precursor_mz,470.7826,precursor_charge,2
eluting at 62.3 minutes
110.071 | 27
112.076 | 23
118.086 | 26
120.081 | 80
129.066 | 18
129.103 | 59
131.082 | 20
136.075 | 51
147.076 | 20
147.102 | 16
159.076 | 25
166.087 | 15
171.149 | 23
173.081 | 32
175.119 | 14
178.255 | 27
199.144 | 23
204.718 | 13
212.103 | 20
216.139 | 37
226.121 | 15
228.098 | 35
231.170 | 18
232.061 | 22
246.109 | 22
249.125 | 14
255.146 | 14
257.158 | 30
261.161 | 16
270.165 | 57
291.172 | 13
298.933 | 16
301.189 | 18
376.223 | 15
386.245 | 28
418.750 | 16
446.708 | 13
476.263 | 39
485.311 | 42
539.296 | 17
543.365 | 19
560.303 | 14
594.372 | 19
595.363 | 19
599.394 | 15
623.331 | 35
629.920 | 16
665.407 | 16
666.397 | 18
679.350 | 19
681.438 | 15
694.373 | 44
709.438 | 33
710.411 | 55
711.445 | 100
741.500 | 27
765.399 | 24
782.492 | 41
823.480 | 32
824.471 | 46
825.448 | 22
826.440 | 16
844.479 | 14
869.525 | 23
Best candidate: ASAPRILNV
Probability: 98%
Chemical formula: C41H73N13O12; Calculated monoisotopic mass: 939.5502 Da; Precursor mass error: +0.5 ppm; Share of listed intensity explained: 20%; Bond coverage: 5 of 8; Species: Homo sapiens; Residues whose order the peaks leave open: P4-L7
Labelled peaks: 711.445 [y(6)]; 782.492 [y(7)]; 709.438 [b(7)]; 823.480 [b(8)]; 118.086 [y(1)]; 159.076 [b(2)]; 869.525 [y(8)]; 131.082 [a(2)]; 212.103 [b(3)-18]; 681.438 [a(7)]

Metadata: Sampled organism(s): Homo sapiens. The sample: clinical group: acute myeloid leukemia; extract: HLA-bound peptides (immunoprecipitation). The experiment did not involve protease digestion of the sample. Fragmentation: HCD.